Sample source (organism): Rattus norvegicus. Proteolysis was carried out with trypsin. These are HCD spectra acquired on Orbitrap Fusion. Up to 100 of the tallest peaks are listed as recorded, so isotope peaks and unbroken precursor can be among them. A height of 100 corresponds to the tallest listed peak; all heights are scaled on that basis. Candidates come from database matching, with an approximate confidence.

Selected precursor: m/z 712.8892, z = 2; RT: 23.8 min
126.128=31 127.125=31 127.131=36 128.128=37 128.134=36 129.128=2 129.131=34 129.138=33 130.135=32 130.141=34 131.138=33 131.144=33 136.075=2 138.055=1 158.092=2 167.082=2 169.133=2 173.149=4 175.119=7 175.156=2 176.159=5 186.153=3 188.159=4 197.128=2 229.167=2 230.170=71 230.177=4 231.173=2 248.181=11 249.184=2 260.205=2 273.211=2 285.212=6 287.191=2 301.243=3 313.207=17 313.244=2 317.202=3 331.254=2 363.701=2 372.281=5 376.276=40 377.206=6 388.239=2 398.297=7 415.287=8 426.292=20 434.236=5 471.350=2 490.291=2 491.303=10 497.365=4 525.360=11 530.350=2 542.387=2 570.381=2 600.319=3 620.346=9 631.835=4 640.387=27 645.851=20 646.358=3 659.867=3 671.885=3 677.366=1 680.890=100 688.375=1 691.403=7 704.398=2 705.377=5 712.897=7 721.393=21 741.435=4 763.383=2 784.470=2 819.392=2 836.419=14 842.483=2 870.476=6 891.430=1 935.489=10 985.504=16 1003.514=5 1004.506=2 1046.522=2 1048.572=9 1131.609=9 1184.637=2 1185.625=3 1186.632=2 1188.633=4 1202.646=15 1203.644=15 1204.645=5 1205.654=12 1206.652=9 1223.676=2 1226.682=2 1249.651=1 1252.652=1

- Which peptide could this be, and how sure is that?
  (tmt)-M(ox)LVDTEDK(tmt)
Certainty: 99%

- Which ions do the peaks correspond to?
  precursor-64^2+: 680.890
whole tag: 230.170
y_1: 376.276
reporter ion: 128.128
reporter ion: 127.131
reporter ion: 128.134
reporter ion: 129.131
reporter ion: 130.141
reporter ion: 131.144
reporter ion: 131.138
reporter ion: 129.138
reporter ion: 130.135
reporter ion: 127.125
reporter ion: 126.128
b_4-64: 640.387
y_4: 721.393
b_2-64: 426.292
b_7-64: 985.504
y_5: 836.419
b_3-64: 525.360
y_2: 491.303
y_6: 935.489
y_3: 620.346
y_7: 1048.572
b_6-64: 870.476
b_1: 377.206
b_5-64: 741.435
b_2: 490.291
reporter ion: 129.128
y_5-17: 819.392
whole tag isotope: 231.173